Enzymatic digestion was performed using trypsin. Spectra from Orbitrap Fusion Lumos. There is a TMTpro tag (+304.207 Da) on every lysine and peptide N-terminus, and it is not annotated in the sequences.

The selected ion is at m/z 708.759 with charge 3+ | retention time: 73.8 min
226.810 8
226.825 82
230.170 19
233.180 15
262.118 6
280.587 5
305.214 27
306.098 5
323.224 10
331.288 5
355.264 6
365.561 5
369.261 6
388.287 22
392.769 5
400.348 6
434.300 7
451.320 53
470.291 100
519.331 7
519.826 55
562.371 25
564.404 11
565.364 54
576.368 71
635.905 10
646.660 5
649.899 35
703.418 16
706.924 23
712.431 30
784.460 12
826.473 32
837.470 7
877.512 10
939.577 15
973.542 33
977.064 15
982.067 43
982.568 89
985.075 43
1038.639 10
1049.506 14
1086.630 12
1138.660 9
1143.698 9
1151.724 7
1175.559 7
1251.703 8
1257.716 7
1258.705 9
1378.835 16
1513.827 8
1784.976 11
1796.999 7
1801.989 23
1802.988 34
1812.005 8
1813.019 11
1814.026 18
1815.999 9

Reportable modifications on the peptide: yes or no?
No modification to report.

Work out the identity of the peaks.
m/z 451.320: y1
m/z 565.364: y2
m/z 712.431: y3
m/z 826.473: y4
m/z 973.542: y5
m/z 1086.630: y6
m/z 369.261: b1++
m/z 939.577: b3
m/z 470.291: b3++
m/z 1038.639: b4
m/z 519.826: b4++
m/z 1151.724: b5
m/z 576.368: b5++
m/z 649.899: b6++
m/z 706.924: b7++
m/z 262.118: internal-FN
m/z 305.214: cleaved tag

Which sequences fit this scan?
KSDVLFNFNK
Conf.: almost certain
Also possible: n/a

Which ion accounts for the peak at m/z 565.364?
The peak at m/z 565.364 comes from y2, that is, the last 2 residues (NK), charge 1+.

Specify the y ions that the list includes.
y1, y2, y3, y4, y5 and y6.